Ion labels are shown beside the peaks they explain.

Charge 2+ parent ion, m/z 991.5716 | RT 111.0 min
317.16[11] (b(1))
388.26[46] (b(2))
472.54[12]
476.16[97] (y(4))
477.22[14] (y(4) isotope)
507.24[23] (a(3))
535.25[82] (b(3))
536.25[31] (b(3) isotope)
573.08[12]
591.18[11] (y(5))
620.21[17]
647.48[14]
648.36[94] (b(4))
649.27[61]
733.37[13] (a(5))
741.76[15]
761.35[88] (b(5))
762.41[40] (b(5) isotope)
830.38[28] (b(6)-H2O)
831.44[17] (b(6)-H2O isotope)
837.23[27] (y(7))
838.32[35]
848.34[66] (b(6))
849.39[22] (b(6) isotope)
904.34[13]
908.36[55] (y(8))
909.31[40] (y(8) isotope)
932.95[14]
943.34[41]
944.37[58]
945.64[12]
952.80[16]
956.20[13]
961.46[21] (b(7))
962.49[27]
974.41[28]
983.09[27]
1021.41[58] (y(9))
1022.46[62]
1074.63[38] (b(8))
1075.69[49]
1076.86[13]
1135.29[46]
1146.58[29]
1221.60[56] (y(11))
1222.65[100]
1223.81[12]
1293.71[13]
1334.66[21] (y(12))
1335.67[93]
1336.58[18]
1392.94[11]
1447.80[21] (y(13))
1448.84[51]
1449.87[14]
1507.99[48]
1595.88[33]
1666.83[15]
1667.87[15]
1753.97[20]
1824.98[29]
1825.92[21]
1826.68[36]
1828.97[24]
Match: (tmt)-SAFLLSILAFVDMVAR
Confidence: almost certain
Other possibilities: none
Modified residues: a TMT 6/10/11-plex tag on the N-terminus
Elemental formula: C90[13C]4H153N20[15N]O23S
Monoisotopic mass: 1981.1273 Da
Precursor error: +0.7 ppm
Intensity explained: 47%
Precursor neutral mass: 1981.129 Da
Stretches of unproven order: F10-V11, M13-R16

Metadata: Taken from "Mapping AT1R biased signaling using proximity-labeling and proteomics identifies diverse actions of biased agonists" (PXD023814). Sample organism: Homo sapiens. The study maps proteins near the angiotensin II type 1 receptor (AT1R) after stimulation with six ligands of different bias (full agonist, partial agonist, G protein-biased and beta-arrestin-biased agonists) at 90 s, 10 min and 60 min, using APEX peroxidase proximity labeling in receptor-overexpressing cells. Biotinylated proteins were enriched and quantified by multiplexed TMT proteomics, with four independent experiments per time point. Experimental condition: material: cells (streptavidin-enriched proximity-labeled proteins); genotype: doxycycline-inducible AT1R-APEX overexpression; extract: biotin-streptavidin enrichment; method: TMT multiplexed labeling, Orbitrap. Cleaved with trypsin. MS/MS fragmentation: CID. Fragment masses are of low resolution, good to about 0.5 m/z.